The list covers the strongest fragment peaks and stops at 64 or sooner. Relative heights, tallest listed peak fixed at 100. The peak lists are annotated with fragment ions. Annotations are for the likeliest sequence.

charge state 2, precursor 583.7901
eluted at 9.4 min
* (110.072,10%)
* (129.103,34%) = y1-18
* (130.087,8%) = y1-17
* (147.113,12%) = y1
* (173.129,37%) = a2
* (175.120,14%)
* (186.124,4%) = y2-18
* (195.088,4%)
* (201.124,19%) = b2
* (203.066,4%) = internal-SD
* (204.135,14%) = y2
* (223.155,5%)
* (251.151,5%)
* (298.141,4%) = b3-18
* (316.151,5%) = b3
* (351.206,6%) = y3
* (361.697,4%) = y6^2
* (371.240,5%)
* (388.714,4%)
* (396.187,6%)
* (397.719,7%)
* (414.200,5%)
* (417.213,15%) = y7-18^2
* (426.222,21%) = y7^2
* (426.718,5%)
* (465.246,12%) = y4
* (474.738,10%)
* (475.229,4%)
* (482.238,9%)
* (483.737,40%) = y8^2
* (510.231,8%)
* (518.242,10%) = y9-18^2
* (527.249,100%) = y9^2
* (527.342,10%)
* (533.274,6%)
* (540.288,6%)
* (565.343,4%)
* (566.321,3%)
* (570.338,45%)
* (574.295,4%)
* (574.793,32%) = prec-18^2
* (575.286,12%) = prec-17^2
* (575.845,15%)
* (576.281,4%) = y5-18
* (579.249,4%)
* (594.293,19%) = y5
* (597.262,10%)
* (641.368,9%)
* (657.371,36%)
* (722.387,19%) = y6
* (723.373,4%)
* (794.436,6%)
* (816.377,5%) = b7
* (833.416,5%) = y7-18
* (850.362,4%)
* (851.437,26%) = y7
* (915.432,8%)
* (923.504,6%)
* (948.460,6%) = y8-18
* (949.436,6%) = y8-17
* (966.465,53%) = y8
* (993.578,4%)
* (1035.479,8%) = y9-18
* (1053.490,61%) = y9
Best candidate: ISDEKENFGK
Certainty: 0.99
PTMs: none | Formula: C50H79N13O19 | Theoretical neutral mass: 1165.5615 Da | Error: +3.5 ppm | Cleavages seen: 9 of 9 | Neutral mass: 1165.566 Da
Probably co-isolated: TVDGHSPGLAGR, charge 2, m/z 583.80; its peaks: y1 175.120, b5 510.231, y6 570.338, b6 597.262, y7 657.371, y8 794.436

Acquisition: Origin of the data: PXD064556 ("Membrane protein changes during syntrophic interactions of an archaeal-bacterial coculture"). Species in the dataset: Nitratidesulfovibrio vulgaris str. Hildenborough and Methanococcus maripaludis S2. Conditions of this sample: material: whole cells; medium: CCMA medium, anaerobic, 37 °C; time: stationary phase. Proteins were cut into peptides with trypsin. For these measurements the instrument was Orbitrap Exploris 480 and fragmentation was done by HCD.